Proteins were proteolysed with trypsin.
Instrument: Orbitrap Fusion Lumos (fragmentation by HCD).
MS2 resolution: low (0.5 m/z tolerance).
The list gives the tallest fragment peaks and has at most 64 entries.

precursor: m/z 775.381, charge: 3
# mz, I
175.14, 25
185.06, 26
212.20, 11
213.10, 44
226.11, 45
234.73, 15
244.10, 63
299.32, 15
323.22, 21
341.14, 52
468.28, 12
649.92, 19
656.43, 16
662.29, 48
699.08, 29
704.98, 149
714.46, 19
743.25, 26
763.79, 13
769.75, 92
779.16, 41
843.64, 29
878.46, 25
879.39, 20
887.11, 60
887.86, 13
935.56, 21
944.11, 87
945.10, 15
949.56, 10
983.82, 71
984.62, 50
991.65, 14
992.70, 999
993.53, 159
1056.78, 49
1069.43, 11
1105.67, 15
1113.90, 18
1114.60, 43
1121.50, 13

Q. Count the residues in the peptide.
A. Its length is 19 residues.

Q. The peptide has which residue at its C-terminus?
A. R, that is, arginine.

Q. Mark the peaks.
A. 175.14: y_1; 779.16: y_12++; 843.64: y_13++; 887.11: y_14++; 944.11: y_15++; 992.70: y_16++; 662.29: y_16+++; 1056.78: y_17++; 704.98: y_17+++; 743.25: y_18+++; 213.10: b_2; 341.14: b_3; 323.22: b_3-H2O; 185.06: a_2

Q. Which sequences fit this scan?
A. PDKPNSEEEIVNFVEEHRR - 99%

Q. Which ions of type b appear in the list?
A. b2 and b3.

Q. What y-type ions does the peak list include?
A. y1, y12, y13, y14, y15, y16, y17 and y18.

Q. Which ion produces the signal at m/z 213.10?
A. The peak at m/z 213.10 comes from b_2, that is, the first 2 residues (PD), charge 1+.

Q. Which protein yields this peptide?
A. Calsequestrin-1 (CASQ1, P31415), residues 243 to 261.